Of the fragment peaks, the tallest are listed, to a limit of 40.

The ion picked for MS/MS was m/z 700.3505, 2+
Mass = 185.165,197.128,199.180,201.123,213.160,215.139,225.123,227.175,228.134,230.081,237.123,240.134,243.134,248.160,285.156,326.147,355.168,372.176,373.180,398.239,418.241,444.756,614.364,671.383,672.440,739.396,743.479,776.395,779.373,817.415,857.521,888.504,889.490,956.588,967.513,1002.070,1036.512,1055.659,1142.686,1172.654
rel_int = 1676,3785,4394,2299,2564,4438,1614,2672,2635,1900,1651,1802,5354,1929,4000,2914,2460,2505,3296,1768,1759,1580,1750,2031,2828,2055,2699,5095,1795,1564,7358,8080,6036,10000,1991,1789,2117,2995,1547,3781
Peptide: VTYM(ox)LGWDAVTK
Estimated confidence: 0.90
Elemental formula: C64H98N14O19S; Calculated monoisotopic mass: 1398.6853 Da; Share of listed intensity explained: 9%; Bonds covered: 4 of 11; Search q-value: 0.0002; Source protein: magnesium chelatase (bchH-3, H2VFJ9); Order taken from the database: V1-T2, M4-L5, G6-V10, T11-K12
Identified fragments:
| m/z | ion |
|---|---|
| 201.123 | b2 |
| 248.160 | y2 |
| 776.395 | y7 |
| 1036.512 | y9 |
Likely co-fragmented peptide: AAGGSVVNAGTIILR [z=2] - y6 672.440, y7 743.479, y8 857.521, y9 956.588, y10 1055.659, y11 1142.686

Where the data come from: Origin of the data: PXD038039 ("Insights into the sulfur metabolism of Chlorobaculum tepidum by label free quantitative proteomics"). The sample is from Chlorobaculum tepidum TLS. Digested with trypsin. Peptides were fragmented with HCD.